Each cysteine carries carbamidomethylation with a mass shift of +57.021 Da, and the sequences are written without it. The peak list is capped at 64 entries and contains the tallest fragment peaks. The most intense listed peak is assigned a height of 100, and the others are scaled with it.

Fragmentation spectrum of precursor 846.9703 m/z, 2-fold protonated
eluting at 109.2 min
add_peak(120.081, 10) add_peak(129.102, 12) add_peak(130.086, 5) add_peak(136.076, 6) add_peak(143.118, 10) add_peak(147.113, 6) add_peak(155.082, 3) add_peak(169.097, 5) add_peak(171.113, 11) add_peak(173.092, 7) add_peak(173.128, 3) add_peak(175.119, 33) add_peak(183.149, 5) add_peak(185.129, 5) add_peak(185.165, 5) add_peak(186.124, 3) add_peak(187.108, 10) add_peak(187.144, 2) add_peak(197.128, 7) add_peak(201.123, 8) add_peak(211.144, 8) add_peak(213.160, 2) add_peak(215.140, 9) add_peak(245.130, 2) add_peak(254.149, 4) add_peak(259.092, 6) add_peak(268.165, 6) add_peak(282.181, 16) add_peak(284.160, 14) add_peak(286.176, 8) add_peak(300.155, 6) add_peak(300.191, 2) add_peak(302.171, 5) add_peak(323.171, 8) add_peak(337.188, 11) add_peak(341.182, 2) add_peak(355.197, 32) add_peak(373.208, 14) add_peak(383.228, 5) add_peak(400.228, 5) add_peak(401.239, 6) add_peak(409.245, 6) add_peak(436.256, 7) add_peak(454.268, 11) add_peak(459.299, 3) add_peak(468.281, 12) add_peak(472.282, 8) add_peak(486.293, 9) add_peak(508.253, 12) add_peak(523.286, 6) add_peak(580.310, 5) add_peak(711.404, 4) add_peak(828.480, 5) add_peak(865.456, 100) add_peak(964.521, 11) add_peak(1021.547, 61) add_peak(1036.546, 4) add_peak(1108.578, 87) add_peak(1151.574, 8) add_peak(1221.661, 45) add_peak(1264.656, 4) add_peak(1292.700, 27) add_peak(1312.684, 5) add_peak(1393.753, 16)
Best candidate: VSLTALSGVPFIAFDR
Certainty: 99%
Mods: none | Molecular formula: C79H125N19O22 | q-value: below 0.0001 | From protein: Transcriptional regulator, LysR family (MXAN_1402, Q1DCG4) | Protein positions: 181-196 | Order not shown by the fragments: V1-S2, P10-I12, A13-D15
Labelled peaks: 175.12: y1+; 508.25: y4+; 865.46: y7+; 964.52: y8+; 1021.55: y9+; 1108.58: y10+; 1221.66: y11+; 1292.70: y12+; 1393.75: y13+; 187.11: b2+; 300.19: b3+; 401.24: b4+; 828.48: b9+; 169.10: b2-H2O+; 282.18: b3-H2O+; 383.23: b4-H2O+; 454.27: b5-H2O+; 711.40: b8-H2O+; 155.08: int TA-H2O; 173.09: int TA; 173.13: int SL-CO; 185.13: int AL; 187.14: int LT-CO; 197.13: int VP; 201.12: int SL; 215.14: int LT; 245.13: int PF; 254.15: int GVP; 268.17: int LTA-H2O; 284.16: int SLT-H2O; 286.18: int LTA; 302.17: int SLT; 341.18: int SGVP; 373.21: int SLTA; 120.08: immonium F

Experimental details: Species: Myxococcus xanthus DK 1622. Conditions of this sample: strain: DK1622 derivative. Proteolytic enzyme: trypsin. Spectra from Q Exactive.